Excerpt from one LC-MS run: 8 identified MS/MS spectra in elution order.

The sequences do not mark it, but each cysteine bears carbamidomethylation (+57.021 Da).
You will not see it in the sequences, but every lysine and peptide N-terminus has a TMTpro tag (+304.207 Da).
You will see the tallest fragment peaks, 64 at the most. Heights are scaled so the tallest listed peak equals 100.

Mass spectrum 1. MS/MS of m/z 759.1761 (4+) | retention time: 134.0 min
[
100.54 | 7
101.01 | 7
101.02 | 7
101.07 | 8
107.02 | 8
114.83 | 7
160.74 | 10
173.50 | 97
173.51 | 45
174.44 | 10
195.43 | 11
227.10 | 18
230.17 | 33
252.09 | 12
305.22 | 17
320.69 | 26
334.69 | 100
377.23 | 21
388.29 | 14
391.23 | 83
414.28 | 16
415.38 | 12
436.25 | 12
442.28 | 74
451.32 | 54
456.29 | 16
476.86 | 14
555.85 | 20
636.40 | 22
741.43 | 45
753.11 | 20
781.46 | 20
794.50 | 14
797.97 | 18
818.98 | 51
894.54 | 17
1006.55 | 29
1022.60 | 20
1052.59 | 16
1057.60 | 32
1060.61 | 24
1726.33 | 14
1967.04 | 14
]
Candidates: {"HPELLQPYDPEKNEVNAK": 0.90}
Monoisotopic mass: 3032.6753 Da
Share of listed intensity explained: 47%
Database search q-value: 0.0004
From protein: Cingulin-like protein 1 (Cgnl1, Q6AW69)
Measured neutral mass: 3032.675 Da
Fragment ions: Imm-Q = 101.07 | internal-PE = 227.10 | tag ion = 305.22 | b3^2 = 334.69 | b4^2 = 391.23 | a1 = 414.28 | b1 = 442.28 | y1 = 451.32 | y3 = 636.40 | b4 = 781.46 | y9^2 = 818.98 | b5 = 894.54 | y12^2 = 1006.55 | b6 = 1022.60

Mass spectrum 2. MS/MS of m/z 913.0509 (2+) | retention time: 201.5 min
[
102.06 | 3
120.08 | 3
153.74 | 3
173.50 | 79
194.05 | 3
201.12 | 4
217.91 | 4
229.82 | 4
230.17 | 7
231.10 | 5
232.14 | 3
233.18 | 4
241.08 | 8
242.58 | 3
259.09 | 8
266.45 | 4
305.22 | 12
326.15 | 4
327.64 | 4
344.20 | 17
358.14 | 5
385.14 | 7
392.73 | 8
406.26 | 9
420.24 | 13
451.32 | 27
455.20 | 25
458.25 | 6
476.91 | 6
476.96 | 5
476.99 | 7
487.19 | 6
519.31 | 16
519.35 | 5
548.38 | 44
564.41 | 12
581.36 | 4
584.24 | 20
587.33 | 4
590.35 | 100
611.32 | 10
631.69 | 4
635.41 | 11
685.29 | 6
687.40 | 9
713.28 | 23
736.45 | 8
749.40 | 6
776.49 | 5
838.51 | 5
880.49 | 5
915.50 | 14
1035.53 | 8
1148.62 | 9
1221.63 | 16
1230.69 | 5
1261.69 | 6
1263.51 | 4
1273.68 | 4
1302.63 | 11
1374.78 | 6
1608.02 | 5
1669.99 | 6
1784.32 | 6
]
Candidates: {"TISEGENLLLK": 0.90}
Monoisotopic mass: 1824.0854 Da
Share of listed intensity explained: 14%
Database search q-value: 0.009
From protein: Dystonin (Dst, Q91ZU6)
Measured neutral mass: 1824.087 Da
Fragment ions: Imm-E = 102.06 | tag ion = 305.22 | b1 = 406.26 | y1 = 451.32 | b2 = 519.35 | y2 = 564.41 | b7 = 1035.53 | b8 = 1148.62 | b9 = 1261.69 | b10 = 1374.78

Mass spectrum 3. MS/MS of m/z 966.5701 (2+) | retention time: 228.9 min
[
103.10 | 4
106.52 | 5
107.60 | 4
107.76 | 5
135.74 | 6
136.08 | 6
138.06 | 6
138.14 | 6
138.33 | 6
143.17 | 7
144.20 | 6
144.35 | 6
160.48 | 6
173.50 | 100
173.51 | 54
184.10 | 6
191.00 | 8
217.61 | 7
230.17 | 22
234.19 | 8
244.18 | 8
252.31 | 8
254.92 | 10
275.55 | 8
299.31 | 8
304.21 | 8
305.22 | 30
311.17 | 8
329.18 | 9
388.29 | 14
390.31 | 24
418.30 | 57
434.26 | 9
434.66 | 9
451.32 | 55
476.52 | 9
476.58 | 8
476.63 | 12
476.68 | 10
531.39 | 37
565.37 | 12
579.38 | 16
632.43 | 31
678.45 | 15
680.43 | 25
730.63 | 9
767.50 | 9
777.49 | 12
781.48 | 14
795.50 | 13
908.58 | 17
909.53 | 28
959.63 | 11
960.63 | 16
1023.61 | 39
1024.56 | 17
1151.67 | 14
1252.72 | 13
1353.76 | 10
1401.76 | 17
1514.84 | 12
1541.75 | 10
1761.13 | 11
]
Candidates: {"LITYLDQTTQK": 0.99}
Monoisotopic mass: 1931.1225 Da
Share of listed intensity explained: 50%
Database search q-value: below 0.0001
From protein: Cullin-4B (Cul4b, A2A432)
Measured neutral mass: 1931.126 Da
Fragment ions: Imm-Y = 136.08 | tag ion = 305.22 | a1 = 390.31 | b1 = 418.30 | y1 = 451.32 | b2 = 531.39 | y2 = 579.38 | b3 = 632.43 | y3 = 680.43 | a4 = 767.50 | b4-H2O = 777.49 | y4 = 781.48 | b4 = 795.50 | b5 = 908.58 | y5 = 909.53 | b6 = 1023.61 | y6 = 1024.56 | b7 = 1151.67 | b8 = 1252.72 | b9 = 1353.76 | y9 = 1401.76 | y10 = 1514.84

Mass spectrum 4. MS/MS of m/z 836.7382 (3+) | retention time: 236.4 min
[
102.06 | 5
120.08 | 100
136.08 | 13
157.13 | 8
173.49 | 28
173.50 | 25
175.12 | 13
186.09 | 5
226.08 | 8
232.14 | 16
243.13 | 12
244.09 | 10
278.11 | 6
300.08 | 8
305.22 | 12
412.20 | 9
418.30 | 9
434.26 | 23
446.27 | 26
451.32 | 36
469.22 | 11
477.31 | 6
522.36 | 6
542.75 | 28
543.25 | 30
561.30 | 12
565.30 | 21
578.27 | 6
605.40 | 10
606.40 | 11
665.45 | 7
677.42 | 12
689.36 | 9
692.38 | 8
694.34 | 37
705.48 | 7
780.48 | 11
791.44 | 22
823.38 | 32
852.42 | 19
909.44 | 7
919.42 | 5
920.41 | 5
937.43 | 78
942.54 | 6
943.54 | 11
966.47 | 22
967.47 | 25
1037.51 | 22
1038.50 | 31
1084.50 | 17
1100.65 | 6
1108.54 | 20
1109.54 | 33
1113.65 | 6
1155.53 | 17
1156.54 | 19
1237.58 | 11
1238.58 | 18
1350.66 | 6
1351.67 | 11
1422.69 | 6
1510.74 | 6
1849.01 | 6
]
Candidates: {"GTCAGWM[Oxidation]AGIPGHPGHNGTPGR": 0.90}
Monoisotopic mass: 2507.1871 Da
Share of listed intensity explained: 13%
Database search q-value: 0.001
Measured neutral mass: 2507.193 Da
Fragment ions: y1 = 175.12 | y2 = 232.14 | tag ion = 305.22 | b4 = 694.34 | b7 = 1084.50 | b8 = 1155.53 | b8 iso1 = 1156.54 | b11 = 1422.69
Probable second peptide in the scan: EMEENFALEAANYQDTIGR, 3+, precursor 835.73. Ions: y4 = 446.27 | y5 = 561.30 | b2 = 565.30 | y6 = 689.36 | b4 = 823.38 | y7 = 852.42 | b5 = 937.43 | y8 = 966.47 | y9 = 1037.51 | y10 = 1108.54 | y11 = 1237.58

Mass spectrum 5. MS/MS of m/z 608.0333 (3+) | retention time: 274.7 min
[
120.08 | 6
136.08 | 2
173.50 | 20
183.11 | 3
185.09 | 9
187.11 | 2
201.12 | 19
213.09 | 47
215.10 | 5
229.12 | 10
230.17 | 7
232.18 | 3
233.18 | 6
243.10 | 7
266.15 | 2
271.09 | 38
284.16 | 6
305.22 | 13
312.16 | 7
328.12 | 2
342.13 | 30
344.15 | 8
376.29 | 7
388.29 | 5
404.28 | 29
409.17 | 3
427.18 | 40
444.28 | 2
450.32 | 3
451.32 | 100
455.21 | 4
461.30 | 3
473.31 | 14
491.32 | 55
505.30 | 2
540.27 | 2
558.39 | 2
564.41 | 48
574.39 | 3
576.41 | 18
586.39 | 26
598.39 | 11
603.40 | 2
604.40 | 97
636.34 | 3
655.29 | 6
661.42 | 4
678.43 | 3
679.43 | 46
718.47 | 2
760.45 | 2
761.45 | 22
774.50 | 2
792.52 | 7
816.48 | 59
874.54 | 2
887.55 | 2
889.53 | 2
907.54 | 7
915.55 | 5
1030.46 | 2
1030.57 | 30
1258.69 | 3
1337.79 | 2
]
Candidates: {"VSLPDVDLDLK": 0.99}
Monoisotopic mass: 1821.0745 Da
Share of listed intensity explained: 78%
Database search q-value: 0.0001
From protein: AHNAK nucleoprotein (Ahnak, E9Q616)
Measured neutral mass: 1821.078 Da
Fragment ions: internal-SL-H2O = 183.11 | internal-PD-CO = 185.09 | internal-DV-CO = 187.11 | internal-SL = 201.12 | internal-PD = 213.09 | internal-DV = 215.10 | internal-DL = 229.12 | tag ion = 305.22 | internal-PDV = 312.16 | internal-DLD = 344.15 | a1 = 376.29 | b1 = 404.28 | internal-PDVD = 427.18 | y1 = 451.32 | b2-H2O = 473.31 | b2 = 491.32 | internal-PDVDL = 540.27 | y2 = 564.41 | a3 = 576.41 | b3-H2O = 586.39 | b3 = 604.40 | internal-PDVDLD = 655.29 | y3-H2O = 661.42 | y3 = 679.43 | y4-H2O = 774.50 | y4 = 792.52 | b5 = 816.48 | a6 = 887.55 | y5-H2O = 889.53 | y5 = 907.54 | b6 = 915.55 | b7 = 1030.57 | b9 = 1258.69

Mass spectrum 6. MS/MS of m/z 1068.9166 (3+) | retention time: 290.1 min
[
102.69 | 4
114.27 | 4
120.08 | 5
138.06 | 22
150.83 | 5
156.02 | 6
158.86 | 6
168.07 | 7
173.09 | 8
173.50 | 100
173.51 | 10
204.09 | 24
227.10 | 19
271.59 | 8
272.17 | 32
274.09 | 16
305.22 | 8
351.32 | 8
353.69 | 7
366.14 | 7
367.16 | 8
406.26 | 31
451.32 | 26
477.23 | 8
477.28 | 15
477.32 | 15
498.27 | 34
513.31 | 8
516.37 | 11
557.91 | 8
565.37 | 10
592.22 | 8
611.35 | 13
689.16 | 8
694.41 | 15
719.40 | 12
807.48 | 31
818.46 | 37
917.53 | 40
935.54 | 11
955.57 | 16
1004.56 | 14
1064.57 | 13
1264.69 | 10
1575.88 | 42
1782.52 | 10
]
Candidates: {"TPESVVSTGPELQPLTSIEQPVIPEPR": 0.99}
Monoisotopic mass: 3203.7250 Da
Share of listed intensity explained: 46%
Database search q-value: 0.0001
From protein: Mediator of DNA damage checkpoint protein 1 (Mdc1, Q5PSV9)
Measured neutral mass: 3203.728 Da
Fragment ions: internal-PE = 227.10 | y2 = 272.17 | tag ion = 305.22 | b1 = 406.26 | y4 = 498.27 | y5 = 611.35 | b4 = 719.40 | y7 = 807.48 | b5 = 818.46 | b6 = 917.53 | y8 = 935.54 | b7 = 1004.56 | y9 = 1064.57 | y11 = 1264.69 | y14 = 1575.88

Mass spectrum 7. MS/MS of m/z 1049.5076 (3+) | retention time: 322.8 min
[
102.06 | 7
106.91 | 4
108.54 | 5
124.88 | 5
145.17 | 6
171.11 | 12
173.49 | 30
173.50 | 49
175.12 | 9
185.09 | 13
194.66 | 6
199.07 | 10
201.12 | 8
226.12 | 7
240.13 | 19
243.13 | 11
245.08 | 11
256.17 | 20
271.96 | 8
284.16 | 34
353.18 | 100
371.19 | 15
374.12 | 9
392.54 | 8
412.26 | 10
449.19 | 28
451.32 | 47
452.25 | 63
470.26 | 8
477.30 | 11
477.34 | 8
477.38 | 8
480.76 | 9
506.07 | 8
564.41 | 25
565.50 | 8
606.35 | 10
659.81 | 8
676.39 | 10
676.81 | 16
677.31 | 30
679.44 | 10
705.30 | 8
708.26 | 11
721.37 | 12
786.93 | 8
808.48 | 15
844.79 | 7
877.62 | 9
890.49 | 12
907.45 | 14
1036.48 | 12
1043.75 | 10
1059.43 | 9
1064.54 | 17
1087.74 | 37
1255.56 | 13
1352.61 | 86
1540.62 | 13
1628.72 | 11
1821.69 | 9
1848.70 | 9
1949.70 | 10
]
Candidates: {"ATEDGEEDEEMIESIENLEDLK": 0.90}
Monoisotopic mass: 3145.4993 Da
Share of listed intensity explained: 17%
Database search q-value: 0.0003
From protein: DNA replication licensing factor MCM2 (Mcm2, P97310)
Measured neutral mass: 3145.501 Da
Fragment ions: Imm-E = 102.06 | y1 = 451.32 | b2 = 477.30 | y2 = 564.41 | b3 = 606.35 | y3 = 679.44 | b4 = 721.37 | y4 = 808.48 | b6 = 907.45 | b7 = 1036.48 | b11 = 1540.62

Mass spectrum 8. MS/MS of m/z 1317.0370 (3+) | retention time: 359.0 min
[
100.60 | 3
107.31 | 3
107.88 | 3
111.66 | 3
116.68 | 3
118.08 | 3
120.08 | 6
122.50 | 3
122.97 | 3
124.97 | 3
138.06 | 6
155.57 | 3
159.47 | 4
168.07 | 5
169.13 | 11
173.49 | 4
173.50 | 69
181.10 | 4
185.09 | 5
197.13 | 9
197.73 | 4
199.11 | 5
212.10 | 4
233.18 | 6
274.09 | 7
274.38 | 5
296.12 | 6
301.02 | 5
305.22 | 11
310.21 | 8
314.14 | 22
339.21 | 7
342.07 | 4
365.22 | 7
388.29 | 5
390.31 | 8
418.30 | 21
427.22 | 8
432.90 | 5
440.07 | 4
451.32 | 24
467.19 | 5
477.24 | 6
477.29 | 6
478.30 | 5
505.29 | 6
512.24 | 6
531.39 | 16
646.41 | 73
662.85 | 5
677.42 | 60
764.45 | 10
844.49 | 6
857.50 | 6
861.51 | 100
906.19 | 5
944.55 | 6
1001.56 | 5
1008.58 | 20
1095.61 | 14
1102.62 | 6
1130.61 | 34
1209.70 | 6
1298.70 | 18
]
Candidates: {"ILDPNSGEPAPVLSSPTPTDLSTFLSFPSPEK": 0.90}
Monoisotopic mass: 3948.0905 Da
Share of listed intensity explained: 72%
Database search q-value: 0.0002
From protein: Ran GTPase-activating protein 1 (Rangap1, P46061)
Measured neutral mass: 3948.089 Da
Fragment ions: Imm-F = 120.08 | internal-PV-CO = 169.13 | internal-PT-H2O = 181.10 | internal-SP = 185.09 | internal-PV = 197.13 | internal-PT = 199.11 | internal-PN = 212.10 | internal-PTD-H2O = 296.12 | tag ion = 305.22 | internal-PVL = 310.21 | internal-PTD = 314.14 | y3^2 = 339.21 | internal-PAPV = 365.22 | a1 = 390.31 | b1 = 418.30 | internal-PTDL = 427.22 | y1 = 451.32 | internal-PAPVL = 478.30 | internal-PTPTD = 512.24 | b2 = 531.39 | b3 = 646.41 | y3 = 677.42 | y4 = 764.45 | b5 = 857.50 | y5 = 861.51 | b6 = 944.55 | b7 = 1001.56 | y6 = 1008.58 | y7 = 1095.61 | a8 = 1102.62 | b8 = 1130.61 | b10 = 1298.70

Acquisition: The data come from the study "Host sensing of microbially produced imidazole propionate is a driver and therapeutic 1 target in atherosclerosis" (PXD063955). Sample species: Mus musculus. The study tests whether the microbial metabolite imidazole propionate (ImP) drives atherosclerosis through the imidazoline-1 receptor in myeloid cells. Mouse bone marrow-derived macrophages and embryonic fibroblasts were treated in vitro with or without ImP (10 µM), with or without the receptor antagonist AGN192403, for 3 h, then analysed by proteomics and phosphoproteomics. Digest: trypsin. Run on Orbitrap Fusion, fragmented with HCD.